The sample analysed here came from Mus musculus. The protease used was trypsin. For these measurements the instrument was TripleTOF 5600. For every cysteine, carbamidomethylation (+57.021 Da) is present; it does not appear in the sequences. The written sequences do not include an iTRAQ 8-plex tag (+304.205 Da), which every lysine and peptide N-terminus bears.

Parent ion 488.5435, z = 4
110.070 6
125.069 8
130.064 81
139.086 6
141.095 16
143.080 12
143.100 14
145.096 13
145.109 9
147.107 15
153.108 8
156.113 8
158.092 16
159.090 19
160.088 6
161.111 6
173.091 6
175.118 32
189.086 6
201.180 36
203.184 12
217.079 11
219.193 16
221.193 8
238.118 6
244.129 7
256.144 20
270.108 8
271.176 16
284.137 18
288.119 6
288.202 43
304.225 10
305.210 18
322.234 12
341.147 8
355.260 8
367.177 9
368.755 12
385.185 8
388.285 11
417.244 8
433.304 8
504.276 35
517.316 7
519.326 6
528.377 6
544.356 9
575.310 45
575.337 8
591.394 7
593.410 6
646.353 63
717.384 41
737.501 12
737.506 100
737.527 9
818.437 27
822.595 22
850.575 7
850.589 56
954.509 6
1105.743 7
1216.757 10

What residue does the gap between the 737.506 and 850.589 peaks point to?
Gap of 113.083 observed, consistent with residue mass 113.084 for leucine or isoleucine (L/I).

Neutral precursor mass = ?
First m/z − 1.00728, then × 4: 1950.145 Da.

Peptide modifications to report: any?
No modification to report.

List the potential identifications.
- KIPWTAAASELR (confidence 99%)

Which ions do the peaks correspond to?
143.080 = internal AA; 145.096 = internal TA-CO; 158.092 = y1-NH3; 159.090 = imm W; 173.091 = internal TA; 175.118 = y1; 189.086 = internal SE-CO; 217.079 = internal SE; 244.129 = y4-NH3 2+; 256.144 = internal PW-CO; 270.108 = internal ASE-H2O; 271.176 = y2-NH3; 284.137 = internal PW; 288.119 = internal ASE; 288.202 = y2; 305.210 = tag ion; 367.177 = internal PWT-H2O; 385.185 = internal PWT; 417.244 = y3; 504.276 = y4; 575.310 = y5; 646.353 = y6; 717.384 = y7; 737.506 = b1; 818.437 = y8; 822.595 = a2; 850.589 = b2; 1216.757 = b5-H2O

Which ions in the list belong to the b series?
b1 and b2.

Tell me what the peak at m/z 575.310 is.
You are looking at y5 at m/z 575.310, which corresponds to the last 5 residues (ASELR), charge 1+.

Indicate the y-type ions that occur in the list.
y1, y2, y3, y4, y5, y6, y7 and y8.

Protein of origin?
SRA stem-loop-interacting RNA-binding protein, mitochondrial (Slirp, Q9D8T7), residues 25 to 36.